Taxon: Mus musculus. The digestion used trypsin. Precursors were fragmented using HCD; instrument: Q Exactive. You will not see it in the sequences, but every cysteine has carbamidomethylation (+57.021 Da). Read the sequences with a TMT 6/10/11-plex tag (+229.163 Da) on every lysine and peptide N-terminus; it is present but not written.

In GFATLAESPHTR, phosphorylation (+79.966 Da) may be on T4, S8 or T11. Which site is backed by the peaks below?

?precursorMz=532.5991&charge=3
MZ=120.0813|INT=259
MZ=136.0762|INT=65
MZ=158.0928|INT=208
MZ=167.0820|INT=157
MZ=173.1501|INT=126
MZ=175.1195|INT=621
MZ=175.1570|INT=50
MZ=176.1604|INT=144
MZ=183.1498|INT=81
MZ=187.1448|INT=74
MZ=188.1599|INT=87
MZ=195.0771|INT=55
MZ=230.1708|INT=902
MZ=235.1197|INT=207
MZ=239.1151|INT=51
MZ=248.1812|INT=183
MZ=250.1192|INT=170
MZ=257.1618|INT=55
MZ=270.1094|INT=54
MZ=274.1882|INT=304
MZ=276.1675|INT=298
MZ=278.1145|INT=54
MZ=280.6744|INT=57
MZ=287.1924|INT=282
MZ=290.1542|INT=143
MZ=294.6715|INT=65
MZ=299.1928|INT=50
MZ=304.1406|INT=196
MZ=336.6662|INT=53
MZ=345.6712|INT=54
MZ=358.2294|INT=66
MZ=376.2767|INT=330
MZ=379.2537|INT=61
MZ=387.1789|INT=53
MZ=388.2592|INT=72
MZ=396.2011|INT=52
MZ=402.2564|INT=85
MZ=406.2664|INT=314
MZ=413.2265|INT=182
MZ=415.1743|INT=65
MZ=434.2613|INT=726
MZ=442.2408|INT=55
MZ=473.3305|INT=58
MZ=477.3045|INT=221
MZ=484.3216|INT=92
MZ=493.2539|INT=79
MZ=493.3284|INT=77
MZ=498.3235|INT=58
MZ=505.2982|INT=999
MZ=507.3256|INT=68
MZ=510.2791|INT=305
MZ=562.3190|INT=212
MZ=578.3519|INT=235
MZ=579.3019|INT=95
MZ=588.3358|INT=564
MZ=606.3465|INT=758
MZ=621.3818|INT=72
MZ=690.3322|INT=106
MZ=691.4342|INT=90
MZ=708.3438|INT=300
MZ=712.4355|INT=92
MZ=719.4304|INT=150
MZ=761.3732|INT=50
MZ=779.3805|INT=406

Modification site S8, peptide GFATLAES(ph)PHTR. It is S8, and not T11, that fits y2 at 276.1675, y3 at 413.2265 and y4 at 510.2791. Checked against b4 at 606.3465 and b5 at 719.4304: S8 fits, no fit for T4.

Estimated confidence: very high
Peak assignments: 175.1195: y1, 276.1675: y2, 413.2265: y3, 510.2791: y4, 287.1924: b1, 434.2613: b2, 505.2982: b3, 606.3465: b4, 719.4304: b5, 158.0928: y1-NH3, 396.2011: y3-NH3, 493.2539: y4-NH3, 579.3019: y5-H3PO4, 290.1542: y5-H3PO4^2+, 708.3438: y6-H3PO4, 779.3805: y7-H3PO4, 588.3358: b4-H2O, 406.2664: a2, 477.3045: a3, 578.3519: a4, 691.4342: a5, 235.1197: PH internal, 239.1151: HT internal, 120.0813: Imm-F, 230.1708: intact tag